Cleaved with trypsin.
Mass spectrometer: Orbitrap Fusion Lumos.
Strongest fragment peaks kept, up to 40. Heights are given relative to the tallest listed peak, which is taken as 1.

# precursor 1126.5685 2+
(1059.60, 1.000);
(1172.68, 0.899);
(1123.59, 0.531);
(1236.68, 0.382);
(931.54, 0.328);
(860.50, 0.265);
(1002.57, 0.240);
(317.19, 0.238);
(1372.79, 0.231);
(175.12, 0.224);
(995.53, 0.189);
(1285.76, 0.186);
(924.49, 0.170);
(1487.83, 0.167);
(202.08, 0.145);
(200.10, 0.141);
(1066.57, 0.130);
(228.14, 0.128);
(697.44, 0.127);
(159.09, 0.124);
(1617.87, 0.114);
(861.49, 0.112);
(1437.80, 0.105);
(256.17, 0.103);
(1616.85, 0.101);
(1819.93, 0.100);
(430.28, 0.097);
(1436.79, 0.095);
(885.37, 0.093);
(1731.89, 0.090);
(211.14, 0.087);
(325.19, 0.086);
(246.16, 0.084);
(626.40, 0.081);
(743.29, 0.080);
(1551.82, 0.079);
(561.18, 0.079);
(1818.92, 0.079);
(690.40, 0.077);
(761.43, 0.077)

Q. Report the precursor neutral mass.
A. Computed: 2251.122 Da. Method: (m/z − 1.00728) × 2.

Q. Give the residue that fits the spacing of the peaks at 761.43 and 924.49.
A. Observed 163.06, residue mass 163.06, matched to tyrosine (Y).

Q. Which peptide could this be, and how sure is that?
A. AAINSDEDSILGAAYAM(ox)LIAAR (high, 99%)

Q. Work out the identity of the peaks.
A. 1059.60 -> y11-CH4SO+, 1172.68 -> y12-CH4SO+, 1123.59 -> y11+, 1236.68 -> y12+, 931.54 -> y9-CH4SO+, 860.50 -> y8-CH4SO+, 1002.57 -> y10-CH4SO+, 317.19 -> y3+, 1372.79 -> y14-CH4SO+, 175.12 -> y1+, 995.53 -> y9+, 1285.76 -> y13-CH4SO+, 924.49 -> y8+, 1487.83 -> y15-CH4SO+, 200.10 -> GAA internal, 1066.57 -> y10+, 697.44 -> y7-CH4SO+, 1437.80 -> y14+ isotope, 256.17 -> b3+, 1819.93 -> y18-CH4SO+ isotope, 430.28 -> y4+, 1436.79 -> y14+, 1731.89 -> y17-CH4SO+, 246.16 -> y2+, 626.40 -> y6-CH4SO+, 1551.82 -> y15+, 1818.92 -> y18-CH4SO+, 690.40 -> y6+, 761.43 -> y7+

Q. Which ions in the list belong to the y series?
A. y1, y2, y3, y4, y6, y7, y8, y9, y10, y11, y12, y14 and y15.

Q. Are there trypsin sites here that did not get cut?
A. No missed cleavages.

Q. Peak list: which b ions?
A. b3.

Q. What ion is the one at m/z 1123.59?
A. The m/z 1123.59 peak is y11+, meaning the last 11 residues (GAAYAMLIAAR), charge 1+.